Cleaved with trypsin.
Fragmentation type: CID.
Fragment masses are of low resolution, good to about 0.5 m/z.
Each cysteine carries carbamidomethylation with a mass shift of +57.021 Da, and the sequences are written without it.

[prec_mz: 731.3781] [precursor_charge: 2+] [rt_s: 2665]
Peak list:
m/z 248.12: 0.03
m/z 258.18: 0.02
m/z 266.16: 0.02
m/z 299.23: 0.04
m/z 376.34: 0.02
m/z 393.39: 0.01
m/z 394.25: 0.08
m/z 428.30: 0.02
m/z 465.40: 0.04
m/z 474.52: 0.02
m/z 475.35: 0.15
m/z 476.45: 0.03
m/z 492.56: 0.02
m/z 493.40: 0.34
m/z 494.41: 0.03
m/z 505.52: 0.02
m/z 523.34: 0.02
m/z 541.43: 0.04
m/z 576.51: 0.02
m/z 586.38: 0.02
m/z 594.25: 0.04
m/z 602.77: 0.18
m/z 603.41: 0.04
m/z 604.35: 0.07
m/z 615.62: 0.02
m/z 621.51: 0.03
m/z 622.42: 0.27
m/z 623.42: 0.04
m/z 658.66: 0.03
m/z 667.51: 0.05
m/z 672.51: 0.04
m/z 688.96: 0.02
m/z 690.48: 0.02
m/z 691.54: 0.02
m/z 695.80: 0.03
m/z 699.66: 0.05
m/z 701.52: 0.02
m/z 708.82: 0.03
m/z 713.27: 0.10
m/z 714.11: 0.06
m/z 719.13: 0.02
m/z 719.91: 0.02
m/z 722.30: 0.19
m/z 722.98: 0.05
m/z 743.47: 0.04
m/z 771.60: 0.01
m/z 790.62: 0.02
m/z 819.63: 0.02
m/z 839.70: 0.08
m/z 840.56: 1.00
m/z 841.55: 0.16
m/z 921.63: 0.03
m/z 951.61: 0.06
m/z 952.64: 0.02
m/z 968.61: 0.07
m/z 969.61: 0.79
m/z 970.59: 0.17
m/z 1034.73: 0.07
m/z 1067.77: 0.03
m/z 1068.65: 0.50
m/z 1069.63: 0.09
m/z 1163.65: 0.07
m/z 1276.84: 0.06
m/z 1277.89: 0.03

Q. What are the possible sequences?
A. AGEK[+8.0142]VEPAMIENR[+10.0083]
Estimated probability: 99%
Other possibilities: nothing close

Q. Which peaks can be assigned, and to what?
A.
y7: 840.56
y8: 969.61
y9: 1068.65
b5: 493.40
b6: 622.42
p-H2O++: 722.30
y10++: 602.77
y8 isotope: 970.59
y7 isotope: 841.55
b5-H2O: 475.35
y9 isotope: 1069.63
b4: 394.25
b6-H2O: 604.35
b10: 1034.73
b11: 1163.65
y8-H2O: 951.61
y11++: 667.51
b6 isotope: 623.42
y4: 541.43
y6: 743.47
y2: 299.23
y5: 672.51
a5: 465.40
b9: 921.63
b5 isotope: 494.41
b4-H2O: 376.34
y3: 428.30
b3: 258.18

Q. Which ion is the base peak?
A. The ion at m/z 840.56 is y7, corresponding to the last 7 residues (PAMIENR), charge 1+.

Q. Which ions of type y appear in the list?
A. y2, y3, y4, y5, y6, y7, y8, y9, y10 and y11.

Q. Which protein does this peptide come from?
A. Elongation factor P (efp, A6QH73), residues 56 to 68.

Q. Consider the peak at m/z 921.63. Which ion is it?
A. m/z: 921.63 | Ion: b9 | Description: the first 9 residues (AGEKVEPAM), charge 1+